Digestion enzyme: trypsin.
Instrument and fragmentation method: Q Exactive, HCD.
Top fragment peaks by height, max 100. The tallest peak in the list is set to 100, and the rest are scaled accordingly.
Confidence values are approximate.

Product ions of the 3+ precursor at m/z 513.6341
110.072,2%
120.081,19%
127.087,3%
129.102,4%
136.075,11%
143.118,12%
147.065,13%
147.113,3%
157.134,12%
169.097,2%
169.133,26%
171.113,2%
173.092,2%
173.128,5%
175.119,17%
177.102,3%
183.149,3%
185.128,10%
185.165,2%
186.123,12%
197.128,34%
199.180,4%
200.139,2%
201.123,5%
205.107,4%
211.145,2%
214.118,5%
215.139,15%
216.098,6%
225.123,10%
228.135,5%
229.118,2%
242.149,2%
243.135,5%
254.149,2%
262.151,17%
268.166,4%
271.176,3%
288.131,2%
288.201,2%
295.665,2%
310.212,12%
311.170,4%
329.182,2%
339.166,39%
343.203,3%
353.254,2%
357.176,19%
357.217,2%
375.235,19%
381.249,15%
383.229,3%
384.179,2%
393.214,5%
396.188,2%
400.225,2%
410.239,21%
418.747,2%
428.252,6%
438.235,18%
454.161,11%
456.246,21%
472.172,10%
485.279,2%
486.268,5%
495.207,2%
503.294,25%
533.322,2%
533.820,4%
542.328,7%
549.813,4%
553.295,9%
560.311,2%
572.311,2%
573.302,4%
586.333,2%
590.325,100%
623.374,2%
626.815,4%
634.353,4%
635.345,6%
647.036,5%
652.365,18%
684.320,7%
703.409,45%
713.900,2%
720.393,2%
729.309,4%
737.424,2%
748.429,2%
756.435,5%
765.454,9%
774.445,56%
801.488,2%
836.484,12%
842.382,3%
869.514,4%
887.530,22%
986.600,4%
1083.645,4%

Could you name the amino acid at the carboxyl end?
Arginine, R.

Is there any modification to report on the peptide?
Modifications to report: none.

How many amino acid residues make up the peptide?
14 amino acid residues.

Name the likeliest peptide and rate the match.
ELNVPVIALSQLSR
Confidence in the match: 0.99

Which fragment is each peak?
175.119: y1; 262.151: y2; 375.235: y3; 503.294: y4; 590.325: y5; 295.665: y5++; 703.409: y6; 774.445: y7; 887.530: y8; 986.600: y9; 1083.645: y10; 542.328: y10++; 243.135: b2; 357.176: b3; 456.246: b4; 553.295: b5; 652.365: b6; 765.454: b7; 836.484: b8; 485.279: y4-H2O; 486.268: y4-NH3; 572.311: y5-H2O; 573.302: y5-NH3; 343.203: y6-H2O++; 756.435: y7-H2O; 869.514: y8-H2O; 533.322: y10-H2O++; 533.820: y10-NH3++; 225.123: b2-H2O; 339.166: b3-H2O; 438.235: b4-H2O; 634.353: b6-H2O; 635.345: b6-NH3; 748.429: b7-NH3; 215.139: a2; 329.182: a3; 428.252: a4; 157.134: IA-CO internal; 169.133: VP-CO internal; 173.128: LS-CO internal; 185.128: IA internal; 186.123: NV-CO internal; 197.128: VP internal; 200.139: LN-CO internal; 201.123: LS internal; 214.118: NV internal; 216.098: SQ internal; 228.135: LN internal; 242.149: QL internal; 310.212: PVI internal; 311.170: NVP internal; 381.249: PVIA internal; 410.239: NVPV internal

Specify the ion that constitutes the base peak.
m/z 590.325 is labelled y5, which refers to the last 5 residues (SQLSR), charge 1+.